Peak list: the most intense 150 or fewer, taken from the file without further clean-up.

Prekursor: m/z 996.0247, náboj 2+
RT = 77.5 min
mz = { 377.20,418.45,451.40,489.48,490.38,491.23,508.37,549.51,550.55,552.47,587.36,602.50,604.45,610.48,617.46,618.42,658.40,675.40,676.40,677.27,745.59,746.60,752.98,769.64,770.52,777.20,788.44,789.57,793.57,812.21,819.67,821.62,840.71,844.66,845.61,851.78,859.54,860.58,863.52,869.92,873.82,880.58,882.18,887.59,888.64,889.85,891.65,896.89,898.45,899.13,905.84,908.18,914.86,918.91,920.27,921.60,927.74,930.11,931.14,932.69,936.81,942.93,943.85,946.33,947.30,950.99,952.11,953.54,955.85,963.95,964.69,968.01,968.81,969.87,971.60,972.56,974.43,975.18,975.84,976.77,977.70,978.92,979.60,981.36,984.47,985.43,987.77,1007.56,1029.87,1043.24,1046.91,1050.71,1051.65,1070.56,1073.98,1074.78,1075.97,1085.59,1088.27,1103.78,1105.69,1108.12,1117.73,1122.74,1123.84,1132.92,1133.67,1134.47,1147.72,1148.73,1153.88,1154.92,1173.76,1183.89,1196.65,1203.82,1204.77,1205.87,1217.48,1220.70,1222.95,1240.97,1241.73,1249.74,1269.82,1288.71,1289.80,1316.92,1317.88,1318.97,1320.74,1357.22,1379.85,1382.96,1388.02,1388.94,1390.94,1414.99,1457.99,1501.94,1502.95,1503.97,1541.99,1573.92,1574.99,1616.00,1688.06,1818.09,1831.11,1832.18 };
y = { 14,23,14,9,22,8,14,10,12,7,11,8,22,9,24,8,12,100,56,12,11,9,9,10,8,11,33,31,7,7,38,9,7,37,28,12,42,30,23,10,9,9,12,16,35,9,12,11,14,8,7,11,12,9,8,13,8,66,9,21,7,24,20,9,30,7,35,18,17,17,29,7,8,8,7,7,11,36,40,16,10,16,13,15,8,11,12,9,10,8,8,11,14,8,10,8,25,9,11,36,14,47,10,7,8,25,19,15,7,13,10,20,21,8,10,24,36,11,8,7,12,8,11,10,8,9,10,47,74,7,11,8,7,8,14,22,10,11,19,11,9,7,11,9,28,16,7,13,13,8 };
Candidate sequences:
1) [TMTpro]-LAQQVC[Trioxidation]HAIANISDR: 0.85
2) none of these: 0.15
Molecular formula: C76[13C]7H140N24[15N]2O28S; Monoisotopic mass: 1990.0227 Da; Precursor error: +6.1 ppm; Matched intensity: 22%; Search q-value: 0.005; Precursor neutral mass: 1990.035 Da; Order not fixed by the main ion series: C6-H7, S13-R15
Peak labels:
y(3) 377.20
b(1) 418.45
b(2) 489.48
y(4) 490.38
y(4) isotope 491.23
y(5)-NH3 587.36
y(5) 604.45
b(3) 617.46
b(3) isotope 618.42
y(6)-NH3 658.40
y(6) 675.40
y(6) isotope 676.40
b(4) 745.59
y(7) 788.44
b(5) 844.66
y(8) 859.54
y(10) 1147.72
b(8) 1203.82
b(9) 1316.92
b(10) 1388.02
b(11) 1501.94
y(14) 1573.92

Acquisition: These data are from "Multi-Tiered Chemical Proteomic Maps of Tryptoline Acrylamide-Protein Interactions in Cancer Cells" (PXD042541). Sample from Homo sapiens. The study maps protein targets of stereochemically defined, alkyne-tagged tryptoline acrylamide electrophiles (stereoprobes) in human cancer cells. It combines protein-directed and cysteine-directed activity-based protein profiling of compound-treated cells. Each run appears to combine several compound treatments in one multiplexed sample. The sample: strain: Ramos; material: cells. Protein cleavage by trypsin. For these spectra the fragmentation method was CID. Fragment tolerance: 0.5 m/z.